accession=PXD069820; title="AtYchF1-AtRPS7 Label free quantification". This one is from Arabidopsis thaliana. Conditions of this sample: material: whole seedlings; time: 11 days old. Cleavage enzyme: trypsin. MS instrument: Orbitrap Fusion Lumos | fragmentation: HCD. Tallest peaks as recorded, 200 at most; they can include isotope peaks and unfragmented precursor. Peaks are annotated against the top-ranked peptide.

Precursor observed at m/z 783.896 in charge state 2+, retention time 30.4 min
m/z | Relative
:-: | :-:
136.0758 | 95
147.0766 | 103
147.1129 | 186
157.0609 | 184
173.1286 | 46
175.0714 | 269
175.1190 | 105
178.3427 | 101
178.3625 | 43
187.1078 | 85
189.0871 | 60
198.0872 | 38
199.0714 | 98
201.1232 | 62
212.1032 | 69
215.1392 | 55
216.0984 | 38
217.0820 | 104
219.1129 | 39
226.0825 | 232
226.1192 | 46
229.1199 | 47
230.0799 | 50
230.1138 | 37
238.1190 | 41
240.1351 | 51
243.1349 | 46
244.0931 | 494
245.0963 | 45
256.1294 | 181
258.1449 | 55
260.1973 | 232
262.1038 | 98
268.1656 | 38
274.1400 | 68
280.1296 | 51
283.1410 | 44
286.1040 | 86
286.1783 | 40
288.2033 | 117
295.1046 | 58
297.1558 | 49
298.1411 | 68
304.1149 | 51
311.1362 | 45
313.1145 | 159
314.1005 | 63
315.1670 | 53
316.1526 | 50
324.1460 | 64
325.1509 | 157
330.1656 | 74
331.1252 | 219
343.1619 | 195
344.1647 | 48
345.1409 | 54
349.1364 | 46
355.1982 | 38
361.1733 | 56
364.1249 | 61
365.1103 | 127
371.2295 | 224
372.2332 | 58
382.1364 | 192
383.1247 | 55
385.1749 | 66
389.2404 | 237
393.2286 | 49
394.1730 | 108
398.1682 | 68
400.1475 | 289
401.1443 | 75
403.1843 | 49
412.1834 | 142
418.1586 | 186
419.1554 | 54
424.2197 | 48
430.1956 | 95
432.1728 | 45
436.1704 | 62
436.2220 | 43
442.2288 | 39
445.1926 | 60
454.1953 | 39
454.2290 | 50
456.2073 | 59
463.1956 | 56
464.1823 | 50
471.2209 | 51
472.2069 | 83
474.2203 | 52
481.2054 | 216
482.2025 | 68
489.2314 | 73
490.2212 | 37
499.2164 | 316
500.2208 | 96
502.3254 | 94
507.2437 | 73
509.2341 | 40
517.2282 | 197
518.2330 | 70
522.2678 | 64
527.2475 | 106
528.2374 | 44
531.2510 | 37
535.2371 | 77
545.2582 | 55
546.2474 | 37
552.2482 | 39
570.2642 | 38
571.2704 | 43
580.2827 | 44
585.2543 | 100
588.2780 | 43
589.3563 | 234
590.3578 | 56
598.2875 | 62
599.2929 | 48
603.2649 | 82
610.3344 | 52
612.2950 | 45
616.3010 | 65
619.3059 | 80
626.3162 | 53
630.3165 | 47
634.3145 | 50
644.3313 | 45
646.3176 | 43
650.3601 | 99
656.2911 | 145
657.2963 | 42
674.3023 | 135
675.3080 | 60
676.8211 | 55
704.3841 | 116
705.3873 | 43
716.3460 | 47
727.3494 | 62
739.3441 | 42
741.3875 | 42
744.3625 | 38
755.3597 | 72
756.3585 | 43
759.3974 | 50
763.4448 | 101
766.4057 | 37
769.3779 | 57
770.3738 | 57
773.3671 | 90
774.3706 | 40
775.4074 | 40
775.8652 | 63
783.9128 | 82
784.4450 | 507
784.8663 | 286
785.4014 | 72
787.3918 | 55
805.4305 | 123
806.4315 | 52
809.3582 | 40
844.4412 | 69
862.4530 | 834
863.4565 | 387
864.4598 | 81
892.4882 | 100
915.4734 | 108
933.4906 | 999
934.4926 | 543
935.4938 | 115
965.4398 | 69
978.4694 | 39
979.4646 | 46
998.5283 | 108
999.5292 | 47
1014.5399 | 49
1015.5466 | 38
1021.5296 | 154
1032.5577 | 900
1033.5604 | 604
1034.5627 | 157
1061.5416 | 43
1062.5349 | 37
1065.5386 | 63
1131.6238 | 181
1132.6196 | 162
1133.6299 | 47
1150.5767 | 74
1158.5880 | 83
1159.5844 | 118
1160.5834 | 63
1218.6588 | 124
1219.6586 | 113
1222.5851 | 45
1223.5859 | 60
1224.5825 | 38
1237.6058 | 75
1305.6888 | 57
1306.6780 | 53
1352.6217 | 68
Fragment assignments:
m/z 147.0766: a2
m/z 147.1129: y1
m/z 157.0609: b2-H2O
m/z 173.1286: internal-SI-CO
m/z 175.0714: b2
m/z 187.1078: internal-SV
m/z 189.0871: internal-TD-CO
m/z 199.0714: internal-TD-H2O
m/z 201.1232: internal-SI
m/z 212.1032: internal-AGT-H2O
m/z 215.1392: internal-IE-CO
m/z 217.0820: internal-TD
m/z 230.1138: internal-AGT
m/z 243.1349: internal-IE
m/z 244.0931: b3-H2O
m/z 245.0963: b3-H2O isotope
m/z 256.1294: internal-SSV-H2O
m/z 260.1973: y2
m/z 262.1038: b3
m/z 268.1656: internal-SVV-H2O
m/z 274.1400: internal-SSV
m/z 286.1040: internal-TDS-H2O
m/z 286.1783: internal-SVV
m/z 298.1411: internal-DSI-H2O
m/z 304.1149: internal-TDS
m/z 316.1526: internal-DSI
m/z 330.1656: internal-SIE
m/z 331.1252: b4-H2O
m/z 345.1409: internal-AGTD
m/z 349.1364: b4
m/z 361.1733: internal-SSSV
m/z 371.2295: y3-H2O
m/z 372.2332: y3-H2O isotope
m/z 389.2404: y3
m/z 418.1586: b5-H2O
m/z 436.1704: b5
m/z 445.1926: internal-DSIE
m/z 502.3254: y4
m/z 507.2437: a6
m/z 517.2282: b6-H2O
m/z 518.2330: b6-H2O isotope
m/z 535.2371: b6
m/z 589.3563: y5
m/z 590.3578: y5 isotope
m/z 616.3010: b7-H2O
m/z 704.3841: y6
m/z 705.3873: y6 isotope
m/z 805.4305: y7
m/z 806.4315: y7 isotope
m/z 844.4412: y8-H2O
m/z 862.4530: y8
m/z 863.4565: y8 isotope
m/z 864.4598: y8 2nd isotope
m/z 915.4734: y9-H2O
m/z 933.4906: y9
m/z 934.4926: y9 isotope
m/z 935.4938: y9 2nd isotope
m/z 1014.5399: y10-H2O
m/z 1015.5466: y10-H2O isotope
m/z 1032.5577: y10
m/z 1033.5604: y10 isotope
m/z 1034.5627: y10 2nd isotope
m/z 1131.6238: y11
m/z 1132.6196: y11 isotope
m/z 1133.6299: y11 2nd isotope
m/z 1218.6588: y12
m/z 1219.6586: y12 isotope
m/z 1305.6888: y13
Sequence: SSSSSVVAGTDSIEIK (confidence 0.99)
Mods: none; Molecular formula: C64H111N17O28; Calculated mass: 1565.7784 Da; Explained intensity: 52%; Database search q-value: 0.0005; Cleavage: one end was not made by the enzyme